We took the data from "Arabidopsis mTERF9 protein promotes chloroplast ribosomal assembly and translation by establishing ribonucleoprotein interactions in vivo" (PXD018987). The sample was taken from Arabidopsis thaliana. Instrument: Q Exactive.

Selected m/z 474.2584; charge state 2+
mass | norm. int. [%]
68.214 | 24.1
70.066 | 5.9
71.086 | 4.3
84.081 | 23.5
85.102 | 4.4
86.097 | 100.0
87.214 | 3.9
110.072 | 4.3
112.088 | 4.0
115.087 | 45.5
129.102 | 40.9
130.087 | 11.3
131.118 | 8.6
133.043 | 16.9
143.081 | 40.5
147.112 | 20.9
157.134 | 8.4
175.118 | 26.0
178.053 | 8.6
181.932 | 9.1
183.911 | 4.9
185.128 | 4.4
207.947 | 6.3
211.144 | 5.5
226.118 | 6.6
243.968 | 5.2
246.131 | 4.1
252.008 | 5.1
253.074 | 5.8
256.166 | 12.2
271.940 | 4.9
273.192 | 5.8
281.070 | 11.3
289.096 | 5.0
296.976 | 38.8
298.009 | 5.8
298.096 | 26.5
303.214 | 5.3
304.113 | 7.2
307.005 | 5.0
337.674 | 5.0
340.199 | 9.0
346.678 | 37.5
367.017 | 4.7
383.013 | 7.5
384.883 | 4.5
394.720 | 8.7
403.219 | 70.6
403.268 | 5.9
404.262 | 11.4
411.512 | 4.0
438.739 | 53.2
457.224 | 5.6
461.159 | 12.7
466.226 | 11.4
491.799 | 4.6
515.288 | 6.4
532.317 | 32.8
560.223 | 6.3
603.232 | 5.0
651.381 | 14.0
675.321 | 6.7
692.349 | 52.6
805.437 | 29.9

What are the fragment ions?
y1 175.118 | y2 303.214 | y3 404.262 | y4 532.317 | y5 692.349 | y5^2 346.678 | y6 805.437 | y6^2 403.219 | y7^2 438.739 | b2 143.081 | b3 256.166 | y4-NH3 515.288 | y5-NH3 675.321 | y5-H2O^2 337.674 | a2 115.087 | int(AL-CO) 157.134 | int(AL) 185.128 | int(C[Carbamidomethyl]Q) 289.096 | K-NH3 immonium 84.081 | L/I immonium 86.097 | R-NH3 immonium 112.088 | C(cam) immonium 133.043

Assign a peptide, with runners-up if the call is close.
AALC[Carbamidomethyl]QTKR [secure, 99%]

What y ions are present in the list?
y1, y2, y3, y4, y5, y6 and y7.

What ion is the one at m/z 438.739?
m/z 438.739 is due to y7^2, that is, the last 7 residues (ALCQTKR), charge 2+.

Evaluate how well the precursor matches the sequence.
Expected m/z 474.2582; deviation +0.4 ppm.

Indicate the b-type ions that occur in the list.
b2 and b3.